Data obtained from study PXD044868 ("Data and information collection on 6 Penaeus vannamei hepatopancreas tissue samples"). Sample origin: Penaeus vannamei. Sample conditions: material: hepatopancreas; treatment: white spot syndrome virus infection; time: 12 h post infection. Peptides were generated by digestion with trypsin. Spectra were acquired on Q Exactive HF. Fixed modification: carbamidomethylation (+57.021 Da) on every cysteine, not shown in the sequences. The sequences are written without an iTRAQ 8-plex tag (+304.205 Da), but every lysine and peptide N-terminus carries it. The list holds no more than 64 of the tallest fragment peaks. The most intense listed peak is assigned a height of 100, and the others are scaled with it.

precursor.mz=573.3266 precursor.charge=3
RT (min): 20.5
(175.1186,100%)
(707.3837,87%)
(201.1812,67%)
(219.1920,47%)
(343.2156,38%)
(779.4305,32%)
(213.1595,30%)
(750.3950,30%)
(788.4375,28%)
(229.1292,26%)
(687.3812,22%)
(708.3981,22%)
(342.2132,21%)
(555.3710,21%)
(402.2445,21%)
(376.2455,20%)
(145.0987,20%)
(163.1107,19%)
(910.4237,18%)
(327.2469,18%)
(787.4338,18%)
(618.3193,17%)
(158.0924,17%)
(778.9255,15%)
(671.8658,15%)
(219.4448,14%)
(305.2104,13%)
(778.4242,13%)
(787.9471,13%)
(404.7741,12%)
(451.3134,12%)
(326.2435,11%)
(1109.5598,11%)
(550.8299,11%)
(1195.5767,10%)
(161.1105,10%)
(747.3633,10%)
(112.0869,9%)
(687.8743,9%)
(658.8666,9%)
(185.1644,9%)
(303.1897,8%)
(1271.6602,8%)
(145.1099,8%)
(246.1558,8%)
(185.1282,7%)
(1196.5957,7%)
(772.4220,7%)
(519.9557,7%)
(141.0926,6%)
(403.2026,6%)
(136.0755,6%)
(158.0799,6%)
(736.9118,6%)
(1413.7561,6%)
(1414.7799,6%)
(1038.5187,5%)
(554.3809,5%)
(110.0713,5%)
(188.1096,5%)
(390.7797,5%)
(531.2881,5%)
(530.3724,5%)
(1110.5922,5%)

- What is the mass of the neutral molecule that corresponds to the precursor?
  1716.958 Da, obtained as 3 × (m/z − 1.00728).

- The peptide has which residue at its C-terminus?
  Arginine [R].

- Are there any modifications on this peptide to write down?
  Nope.

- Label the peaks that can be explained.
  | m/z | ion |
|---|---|
| 175.1186 | y1 |
| 246.1558 | y2 |
| 402.2445 | y4 |
| 531.2881 | y5 |
| 618.3193 | y6 |
| 747.3633 | y7 |
| 910.4237 | y8 |
| 671.8658 | y9++ |
| 376.2455 | b1 |
| 404.7741 | b2++ |
| 550.8299 | b4++ |
| 658.8666 | b6++ |
| 687.3812 | b7++ |
| 736.9118 | b8++ |
| 158.0924 | y1-NH3 |
| 229.1292 | y2-NH3 |
| 112.0869 | R-NH3 immonium |
| 136.0755 | Y immonium |
| 305.2104 | tag ion |

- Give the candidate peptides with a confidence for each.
  1. AKYESEGVAR, 99%

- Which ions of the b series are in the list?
  b1, b2, b4, b6, b7 and b8.

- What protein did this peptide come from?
  Paramyosin (C7M84_006016, A0A423TG50), residues 121 to 130; it is shared, with other genes numbering 4.

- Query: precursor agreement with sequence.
  The calculated m/z comes out at 573.3279, for an error of -2.3 ppm.